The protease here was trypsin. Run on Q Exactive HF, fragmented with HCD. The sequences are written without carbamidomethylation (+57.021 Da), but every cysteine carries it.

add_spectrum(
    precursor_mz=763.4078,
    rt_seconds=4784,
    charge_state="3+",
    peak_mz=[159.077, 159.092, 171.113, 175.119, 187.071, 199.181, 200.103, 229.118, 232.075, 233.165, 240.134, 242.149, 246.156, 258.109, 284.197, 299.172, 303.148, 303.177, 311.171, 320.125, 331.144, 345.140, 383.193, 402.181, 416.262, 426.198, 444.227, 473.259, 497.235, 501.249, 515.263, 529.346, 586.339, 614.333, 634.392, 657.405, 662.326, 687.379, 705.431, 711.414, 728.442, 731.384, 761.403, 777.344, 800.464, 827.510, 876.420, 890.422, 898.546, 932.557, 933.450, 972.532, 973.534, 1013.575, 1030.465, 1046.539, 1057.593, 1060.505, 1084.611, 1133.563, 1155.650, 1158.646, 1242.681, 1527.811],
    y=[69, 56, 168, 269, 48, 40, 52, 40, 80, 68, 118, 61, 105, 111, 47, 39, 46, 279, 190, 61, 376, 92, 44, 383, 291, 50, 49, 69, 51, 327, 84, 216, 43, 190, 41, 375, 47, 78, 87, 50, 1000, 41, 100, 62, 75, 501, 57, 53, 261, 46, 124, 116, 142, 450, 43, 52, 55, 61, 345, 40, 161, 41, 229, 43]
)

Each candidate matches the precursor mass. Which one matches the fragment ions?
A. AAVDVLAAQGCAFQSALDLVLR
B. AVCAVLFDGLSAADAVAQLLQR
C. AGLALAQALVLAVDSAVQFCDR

B fits best.

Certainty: high, 99%
Interpreted peaks:
159.077  internal SA
171.113  b2
175.119  y1
187.071  internal AD
200.103  internal AQ
232.075  internal CA
242.149  internal QL
258.109  internal AAD
284.197  internal AVL
299.172  internal VAQ
303.148  a3
303.177  y2
320.125  internal FDG
331.144  b3
345.140  internal SAAD
402.181  b4
416.262  y3
444.227  internal CAVL
501.249  b5
529.346  y4
586.339  a6
614.333  b6
657.405  y5
711.414  y6-NH3
728.442  y6
761.403  b7
827.510  y7
876.420  b8
898.546  y8
933.450  b9
1013.575  y9
1046.539  b10
1084.611  y10
1133.563  b11
1155.650  y11
1242.681  y12
1527.811  y15